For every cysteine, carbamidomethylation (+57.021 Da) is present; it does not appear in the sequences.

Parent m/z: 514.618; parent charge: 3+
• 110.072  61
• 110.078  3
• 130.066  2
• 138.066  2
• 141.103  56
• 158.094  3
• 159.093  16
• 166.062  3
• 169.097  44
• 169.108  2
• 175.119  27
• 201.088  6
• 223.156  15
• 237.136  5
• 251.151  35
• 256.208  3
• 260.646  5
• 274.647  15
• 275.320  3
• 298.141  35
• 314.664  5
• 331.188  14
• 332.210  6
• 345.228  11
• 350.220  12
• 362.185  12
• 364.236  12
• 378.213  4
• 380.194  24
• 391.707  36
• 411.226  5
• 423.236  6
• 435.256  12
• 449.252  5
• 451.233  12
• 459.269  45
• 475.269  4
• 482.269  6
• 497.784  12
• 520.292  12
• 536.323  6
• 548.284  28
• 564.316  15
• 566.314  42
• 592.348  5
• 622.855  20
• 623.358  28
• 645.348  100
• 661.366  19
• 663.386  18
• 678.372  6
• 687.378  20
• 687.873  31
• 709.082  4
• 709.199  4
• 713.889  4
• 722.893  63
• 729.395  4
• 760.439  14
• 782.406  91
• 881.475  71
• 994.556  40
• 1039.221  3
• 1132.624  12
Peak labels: 175.12 [y1 +R]; 345.23 [y3 +AV]; 459.27 [y4 +N]; 645.35 [y5 +W]; 782.41 [y6 +H]; 391.71 [y6++]; 881.48 [y7 +V]; 994.56 [y8 +L]; 497.78 [y8++]; 566.31 [y9++ +H]; 622.86 [y10++ +L]; 687.38 [y11++ +E]; 722.89 [y12++ +A]; 482.27 [y12+++]; 169.10 [b2 +PA]; 298.14 [b3 +E]; 411.23 [b4 +L]; 548.28 [b5 +H]; 274.65 [b5++]; 661.37 [b6 +L]; 331.19 [b6++]; 760.44 [b7 +V]; 449.25 [b8++ +H]; 158.09 [y1-NH3]; 314.66 [y5-NH3++]; 678.37 [y11-H2O++]; 713.89 [y12-H2O++]; 141.10 [a2]; 520.29 [a5]; 201.09 [int(AE)]; 223.16 [int(LH-CO)]; 237.14 [int(VH)]; 251.15 [int(LH)]; 350.22 [int(HLV)]; 362.19 [int(ELH-H2O)]; 364.24 [int(LHL)]; 380.19 [int(ELH)]; 451.23 [int(AELH)]; 110.07 [imm(H)]; 159.09 [imm(W)]; 623.36 [y10++ isotope]
Sequences that fit:
* PAELHLVHWNAVR, confident
PTMs: none | Bond coverage: 11 of 12 | From protein: Carbonic anhydrase 5B, mitochondrial (CA5B, Q9Y2D0) | Protein positions: 151-163 | Precursor neutral mass: 1540.832 Da | Residues whose order the peaks leave open: A11-V12

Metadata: In terms of species, the sample is from Homo sapiens. Dissociation method: HCD.